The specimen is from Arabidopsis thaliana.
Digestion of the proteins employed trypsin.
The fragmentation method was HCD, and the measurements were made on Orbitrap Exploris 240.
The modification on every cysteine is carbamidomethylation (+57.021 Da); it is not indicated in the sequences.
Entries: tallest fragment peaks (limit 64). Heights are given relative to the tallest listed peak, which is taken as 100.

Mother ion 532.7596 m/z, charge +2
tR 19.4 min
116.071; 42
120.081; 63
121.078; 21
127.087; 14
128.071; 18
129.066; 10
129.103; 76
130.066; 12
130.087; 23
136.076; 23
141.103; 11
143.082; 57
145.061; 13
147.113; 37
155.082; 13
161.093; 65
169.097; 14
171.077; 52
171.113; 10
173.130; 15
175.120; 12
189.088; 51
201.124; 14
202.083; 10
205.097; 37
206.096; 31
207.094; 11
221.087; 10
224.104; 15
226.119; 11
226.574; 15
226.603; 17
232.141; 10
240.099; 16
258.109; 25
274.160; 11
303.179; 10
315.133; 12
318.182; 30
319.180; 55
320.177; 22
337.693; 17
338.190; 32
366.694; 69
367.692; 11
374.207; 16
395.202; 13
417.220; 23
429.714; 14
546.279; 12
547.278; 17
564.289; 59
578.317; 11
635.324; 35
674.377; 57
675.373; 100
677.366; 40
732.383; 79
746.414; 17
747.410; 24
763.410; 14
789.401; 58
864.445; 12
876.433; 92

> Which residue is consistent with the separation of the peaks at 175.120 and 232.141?
Delta = 57.021; match: glycine (G) (residue mass 57.021).

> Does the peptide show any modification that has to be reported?
No reportable modification.

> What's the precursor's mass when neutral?
Taking the proton mass 1.00728 off the m/z and then multiplying by 2 gives 1063.505 Da.

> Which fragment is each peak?
876.433 y9
732.383 y7
366.694 y7++
161.093 a2
120.081 imm. F
564.289 y5
789.401 y8
171.077 b2-H2O
189.088 b2
635.324 y6
258.109 b3-H2O
417.220 y4
169.097 internal PA
127.087 internal GP-CO
429.714 y9-H2O++
145.061 internal SG
155.082 internal GP
395.202 y8++
175.120 y1
315.133 b4-H2O
141.103 internal PA-CO
226.119 internal GPA
232.141 y2
303.179 y3
129.066 internal AG

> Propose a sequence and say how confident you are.
  STSGPAFNAGR, 99%